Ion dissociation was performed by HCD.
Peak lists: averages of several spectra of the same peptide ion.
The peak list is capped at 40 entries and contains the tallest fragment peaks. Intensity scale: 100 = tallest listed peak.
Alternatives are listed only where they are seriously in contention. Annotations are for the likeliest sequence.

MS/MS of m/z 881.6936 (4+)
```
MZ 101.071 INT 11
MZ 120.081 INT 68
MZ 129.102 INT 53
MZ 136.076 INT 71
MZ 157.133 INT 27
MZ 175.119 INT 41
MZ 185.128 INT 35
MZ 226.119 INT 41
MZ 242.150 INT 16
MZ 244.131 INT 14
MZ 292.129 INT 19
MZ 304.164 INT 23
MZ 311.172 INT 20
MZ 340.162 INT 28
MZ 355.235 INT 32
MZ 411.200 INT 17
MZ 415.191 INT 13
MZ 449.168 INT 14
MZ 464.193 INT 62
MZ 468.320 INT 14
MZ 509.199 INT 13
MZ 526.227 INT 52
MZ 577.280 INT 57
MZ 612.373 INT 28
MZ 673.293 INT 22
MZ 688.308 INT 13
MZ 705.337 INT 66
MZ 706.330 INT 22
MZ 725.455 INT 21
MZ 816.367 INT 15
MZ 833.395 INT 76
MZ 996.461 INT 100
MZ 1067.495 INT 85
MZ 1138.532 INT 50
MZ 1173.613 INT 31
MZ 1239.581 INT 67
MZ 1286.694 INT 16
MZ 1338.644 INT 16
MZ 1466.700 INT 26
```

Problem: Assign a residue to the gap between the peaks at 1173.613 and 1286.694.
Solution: That is a gap of 113.081, so it matches leucine or isoleucine (L/I) (residue mass 113.084).

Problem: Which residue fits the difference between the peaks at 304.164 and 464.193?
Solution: The two peaks differ by 160.029; this matches cysteine (C) with carbamidomethylation, residue mass 160.031.

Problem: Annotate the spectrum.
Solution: 175.119 (y1 +R), 304.164 (y2 +E), 464.193 (y3 +C(+57.02)), 577.280 (y4 +L), 705.337 (y5 +Q), 833.395 (y6 +Q), 996.461 (y7 +Y), 1067.495 (y8 +A), 1138.532 (y9 +A), 1239.581 (y10 +T), 1338.644 (y11 +V), 1466.700 (y13 +GA), 185.128 (b2 +AL), 355.235 (b4 +LG), 468.320 (b5 +L), 612.373 (b7 +SG), 725.455 (b8 +I), 1173.613 (b12), 1286.694 (b13 +L), 688.308 (y5-NH3), 816.367 (y6-NH3), 157.133 (a2), 226.119 (internal PQ), 242.150 (internal QL), 244.131 (internal TAA), 292.129 (internal YQ), 340.162 (internal PQN), 411.200 (internal PQNA), 449.168 (internal FADD), 526.227 (internal PQNAD), 673.293 (internal PQNADF), 101.071 (Imm-Q), 120.081 (Imm-F), 136.076 (Imm-Y), 706.330 (y5 iso1)

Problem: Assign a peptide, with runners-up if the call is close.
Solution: ALLGLSGIFADDLPQNADFVGAVTAAYQQLC(+57.02)ER
Certainty: 99%

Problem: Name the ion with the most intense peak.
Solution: The peak at m/z 996.461 is y7: the last 7 residues (YQQLCER), charge 1+.